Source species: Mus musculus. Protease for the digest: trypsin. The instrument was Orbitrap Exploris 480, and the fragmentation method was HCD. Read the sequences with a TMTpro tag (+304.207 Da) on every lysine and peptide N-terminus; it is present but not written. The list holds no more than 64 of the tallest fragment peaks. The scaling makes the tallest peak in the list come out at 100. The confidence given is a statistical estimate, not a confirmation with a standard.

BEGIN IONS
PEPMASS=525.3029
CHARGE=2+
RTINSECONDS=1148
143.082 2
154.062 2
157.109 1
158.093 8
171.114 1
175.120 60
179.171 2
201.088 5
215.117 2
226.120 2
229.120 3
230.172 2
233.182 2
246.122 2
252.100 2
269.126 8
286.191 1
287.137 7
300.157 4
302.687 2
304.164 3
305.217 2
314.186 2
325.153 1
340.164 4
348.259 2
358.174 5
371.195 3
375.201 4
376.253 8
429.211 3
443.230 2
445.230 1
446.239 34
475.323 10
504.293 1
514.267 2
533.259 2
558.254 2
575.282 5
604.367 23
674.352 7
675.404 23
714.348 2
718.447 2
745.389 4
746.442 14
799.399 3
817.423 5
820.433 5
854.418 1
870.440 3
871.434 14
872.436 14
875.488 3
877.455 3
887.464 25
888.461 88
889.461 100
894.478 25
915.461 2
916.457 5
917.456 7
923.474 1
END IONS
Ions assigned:
175.120: y1 +R
304.164: y2 +E
375.201: y3 +A
446.239: y4 +A
575.282: y5 +E
674.352: y6 +V
376.253: b1 +A
475.323: b2 +V
604.367: b3 +E
675.404: b4 +A
746.442: b5 +A
875.488: b6 +E
157.109: y1-18
158.093: y1-17
287.137: y2-17
358.174: y3-17
429.211: y4-17
558.254: y5-17
348.259: a1
718.447: a5
300.157: int VEA
371.195: int VEAA
305.217: tag ion
Call: AVEAAER
Confidence: secure, 99%
Mods: only the fixed ones | Molecular formula: C38[13C]7H77N11[15N]2O15 | Monoisotopic mass: 1048.5838 Da | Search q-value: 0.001 | From protein: Junctophilin-3 (Jph3, Q9ET77) | Protein's organism: Mus musculus | Neutral mass: 1048.591 Da | Order not shown by the fragments: none